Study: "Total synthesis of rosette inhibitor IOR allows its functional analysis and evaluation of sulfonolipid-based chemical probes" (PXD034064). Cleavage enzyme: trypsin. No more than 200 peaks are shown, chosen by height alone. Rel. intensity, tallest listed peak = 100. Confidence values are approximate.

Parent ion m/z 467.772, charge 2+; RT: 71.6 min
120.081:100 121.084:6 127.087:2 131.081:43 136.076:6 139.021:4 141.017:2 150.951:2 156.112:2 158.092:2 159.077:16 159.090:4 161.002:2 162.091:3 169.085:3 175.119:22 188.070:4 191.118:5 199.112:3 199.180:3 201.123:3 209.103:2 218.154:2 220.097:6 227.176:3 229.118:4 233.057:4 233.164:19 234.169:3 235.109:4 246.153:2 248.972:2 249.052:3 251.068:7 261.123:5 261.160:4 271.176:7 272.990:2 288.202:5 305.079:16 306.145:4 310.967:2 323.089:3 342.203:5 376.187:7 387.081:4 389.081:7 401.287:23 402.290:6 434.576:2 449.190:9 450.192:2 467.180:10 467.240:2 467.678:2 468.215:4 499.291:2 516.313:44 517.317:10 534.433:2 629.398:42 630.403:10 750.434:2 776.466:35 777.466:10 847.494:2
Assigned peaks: 120.081 [F immonium] | 516.313 [y4] | 131.081 [a2] | 629.398 [y5] | 776.466 [y6] | 401.287 [y3] | 175.119 [y1] | 233.164 [int(FL-CO)] | 159.077 [b2] | 517.317 [y4 iso1] | 630.403 [y5 iso1] | 777.466 [y6 iso1] | 271.176 [y2-NH3] | 376.187 [int(FLD)] | 121.084 [F immonium iso1] | 402.290 [y3 iso1] | 288.202 [y2] | 342.203 [int(LDL)] | 229.118 [int(LD)] | 261.160 [int(FL)] | 306.145 [b3] | 227.176 [int(LI)] | 201.123 [int(LD-CO)] | 199.180 [int(LI-CO)] | 234.169 [int(FL-CO) iso1] | 158.092 [y1-NH3] | 499.291 [y4-NH3]
Interpretation: SAFLDLIR
Posterior probability: 99%
Modified residues: none
Chemical formula: C43H71N11O12
Explained intensity: 75%
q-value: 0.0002
Protein: Uncharacterized protein (PTSG_10766, F2UQB3)
Location: 330-337
Organism: Salpingoeca rosetta
Precursor neutral mass: 933.529 Da
Residues whose order the peaks leave open: S1-A2